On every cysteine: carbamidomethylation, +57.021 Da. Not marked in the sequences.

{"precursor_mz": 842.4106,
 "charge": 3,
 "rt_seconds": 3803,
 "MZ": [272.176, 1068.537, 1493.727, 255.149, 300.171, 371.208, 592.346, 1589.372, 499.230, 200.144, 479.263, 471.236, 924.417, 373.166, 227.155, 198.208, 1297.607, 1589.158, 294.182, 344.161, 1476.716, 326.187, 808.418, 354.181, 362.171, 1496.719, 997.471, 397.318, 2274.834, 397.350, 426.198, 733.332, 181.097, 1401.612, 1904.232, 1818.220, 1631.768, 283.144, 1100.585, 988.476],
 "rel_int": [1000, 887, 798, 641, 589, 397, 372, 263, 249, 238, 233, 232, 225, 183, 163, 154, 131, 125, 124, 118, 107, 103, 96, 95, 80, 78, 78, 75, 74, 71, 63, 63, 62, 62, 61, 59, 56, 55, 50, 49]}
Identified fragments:
272.176	a2
1068.537	y9
1493.727	y13
300.171	b2
371.208	b3
592.346	y5
499.230	PTYH internal
479.263	y4
1297.607	y11
294.182	y2
344.161	YPT-H2O internal
808.418	y7
362.171	YPT internal
426.198	PVND internal
Interpretation: WLAYPTYHPVNDPYTDLGQFK
Probability correct: 90%
Mods: none | Explained intensity: 60% | Bonds covered: 9 of 20 | Source protein: Prenylcys_lyase domain-containing protein (A0A3Q0KKU2) | Location: 419-439 | Order not shown by the fragments: W1-L2, Y4-H8, P9-V10, N11-D12, P13-Y14, T15-D16, G18-Q19, F20-K21

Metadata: Origin (species): Schistosoma mansoni. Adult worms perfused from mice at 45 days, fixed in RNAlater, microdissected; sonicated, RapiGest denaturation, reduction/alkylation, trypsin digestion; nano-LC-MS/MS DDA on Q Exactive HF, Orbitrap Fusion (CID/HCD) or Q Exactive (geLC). Conditions of this sample: material: esophageal fragment; time: adult, 45 days after mouse infection. The digest was prepared with trypsin.